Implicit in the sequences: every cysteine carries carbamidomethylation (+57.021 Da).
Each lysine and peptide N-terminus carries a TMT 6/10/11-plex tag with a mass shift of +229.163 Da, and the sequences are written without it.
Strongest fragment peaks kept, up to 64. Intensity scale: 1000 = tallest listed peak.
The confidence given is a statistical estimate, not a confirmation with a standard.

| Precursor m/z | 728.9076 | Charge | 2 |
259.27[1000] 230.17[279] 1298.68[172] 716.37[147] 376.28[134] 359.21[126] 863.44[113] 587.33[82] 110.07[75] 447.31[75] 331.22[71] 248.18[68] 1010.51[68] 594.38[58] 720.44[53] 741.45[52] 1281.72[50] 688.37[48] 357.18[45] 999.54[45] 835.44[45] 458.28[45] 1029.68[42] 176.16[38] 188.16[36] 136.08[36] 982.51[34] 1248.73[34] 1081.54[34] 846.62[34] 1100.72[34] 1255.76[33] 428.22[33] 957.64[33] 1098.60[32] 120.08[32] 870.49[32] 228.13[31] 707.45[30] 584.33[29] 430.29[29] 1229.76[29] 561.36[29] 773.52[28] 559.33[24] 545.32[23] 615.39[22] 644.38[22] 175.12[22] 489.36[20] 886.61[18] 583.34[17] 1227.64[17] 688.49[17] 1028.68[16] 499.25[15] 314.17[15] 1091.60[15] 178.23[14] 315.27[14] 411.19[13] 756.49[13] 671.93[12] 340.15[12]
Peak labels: 376.28 y1 +K; 447.31 y2 +A; 594.38 y3 +F; 741.45 y4 +F; 870.49 y5 +E; 999.54 y6 +E; 1098.60 y7 +V; 359.21 b1 +E; 458.28 b2 +V; 587.33 b3 +E; 716.37 b4 +E; 863.44 b5 +F; 1010.51 b6 +F; 1081.54 b7 +A; 982.51 y6-NH3; 331.22 a1; 430.29 a2; 559.33 a3; 688.37 a4; 835.44 a5; 120.08 immonium F; 230.17 cleaved tag
Suggested sequence: EVEEFFAK
How sure: 0.99
Elemental formula: C63[13C]8H107N11[15N]2O19 | Mass error: -0.6 ppm | Backbone bonds with an ion: 7 of 7 | From protein: Adenylosuccinate lyase (purB, P12047) | Order taken from the database: none

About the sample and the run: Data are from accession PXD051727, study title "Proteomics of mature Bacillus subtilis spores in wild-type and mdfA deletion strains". Sample origin: Bacillus subtilis PY79. Proteins were cut into peptides with trypsin. Recorded on Orbitrap Fusion.